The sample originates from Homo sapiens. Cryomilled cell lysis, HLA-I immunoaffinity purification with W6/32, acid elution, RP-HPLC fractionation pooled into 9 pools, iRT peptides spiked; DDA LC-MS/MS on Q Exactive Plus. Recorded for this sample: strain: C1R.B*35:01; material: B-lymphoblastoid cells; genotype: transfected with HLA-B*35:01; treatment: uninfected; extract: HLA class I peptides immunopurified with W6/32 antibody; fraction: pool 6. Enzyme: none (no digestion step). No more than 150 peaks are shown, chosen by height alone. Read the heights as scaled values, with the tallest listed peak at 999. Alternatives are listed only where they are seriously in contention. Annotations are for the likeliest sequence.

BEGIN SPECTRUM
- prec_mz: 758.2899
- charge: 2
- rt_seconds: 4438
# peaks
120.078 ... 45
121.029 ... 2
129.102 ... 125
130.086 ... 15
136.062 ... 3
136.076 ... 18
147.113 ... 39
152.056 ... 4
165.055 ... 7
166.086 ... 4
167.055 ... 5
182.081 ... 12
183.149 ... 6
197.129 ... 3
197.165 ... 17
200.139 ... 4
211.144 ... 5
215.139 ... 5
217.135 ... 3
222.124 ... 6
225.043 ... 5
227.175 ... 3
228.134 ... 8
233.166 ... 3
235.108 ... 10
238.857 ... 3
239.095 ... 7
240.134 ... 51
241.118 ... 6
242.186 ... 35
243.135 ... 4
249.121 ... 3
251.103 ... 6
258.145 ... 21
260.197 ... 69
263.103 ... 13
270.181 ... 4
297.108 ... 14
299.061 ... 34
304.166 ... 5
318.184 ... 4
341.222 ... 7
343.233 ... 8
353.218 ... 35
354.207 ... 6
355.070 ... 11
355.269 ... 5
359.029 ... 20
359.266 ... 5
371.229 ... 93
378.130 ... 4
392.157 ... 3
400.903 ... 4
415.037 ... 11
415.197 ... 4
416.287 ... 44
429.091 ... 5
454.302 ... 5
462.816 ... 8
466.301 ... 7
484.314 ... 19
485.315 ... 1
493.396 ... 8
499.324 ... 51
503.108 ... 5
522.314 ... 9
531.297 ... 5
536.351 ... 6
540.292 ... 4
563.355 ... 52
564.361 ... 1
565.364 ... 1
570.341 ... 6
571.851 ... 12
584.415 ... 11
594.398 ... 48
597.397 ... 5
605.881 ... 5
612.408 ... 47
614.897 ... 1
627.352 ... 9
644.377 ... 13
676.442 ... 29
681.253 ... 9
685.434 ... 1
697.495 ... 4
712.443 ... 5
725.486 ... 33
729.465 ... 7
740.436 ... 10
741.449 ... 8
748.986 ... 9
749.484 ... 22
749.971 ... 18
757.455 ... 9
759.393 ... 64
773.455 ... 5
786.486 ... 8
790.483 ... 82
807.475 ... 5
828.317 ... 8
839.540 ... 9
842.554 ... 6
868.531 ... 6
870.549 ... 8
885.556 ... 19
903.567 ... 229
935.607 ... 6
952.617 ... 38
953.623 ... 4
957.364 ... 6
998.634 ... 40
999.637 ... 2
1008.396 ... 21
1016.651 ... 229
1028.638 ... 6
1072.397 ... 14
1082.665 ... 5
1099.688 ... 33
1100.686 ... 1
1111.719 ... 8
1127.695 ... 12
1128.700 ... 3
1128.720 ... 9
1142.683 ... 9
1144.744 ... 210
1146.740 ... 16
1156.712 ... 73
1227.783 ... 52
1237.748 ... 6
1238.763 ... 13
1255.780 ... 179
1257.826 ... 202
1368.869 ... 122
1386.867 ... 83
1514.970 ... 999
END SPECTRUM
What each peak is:
182.081 → y1+
297.108 → y2+
392.157 → b3+
681.253 → b6+
828.317 → b7+
957.364 → b8+
1072.397 → b9+
415.197 → b4-CH4SO+
1008.396 → b9-CH4SO+
120.078 → immonium F
136.076 → immonium Y
Sequence: M[Oxidation]PFSSDFEDFDY
Conf.: 0.90
Alternative assignments: none close
Modifications: oxidation on M1
Molecular formula: C69H86N12O25S
Protein match: Endoribonuclease Dicer (DICER1, Q9UPY3)
Location: 1492-1503
Species: Homo sapiens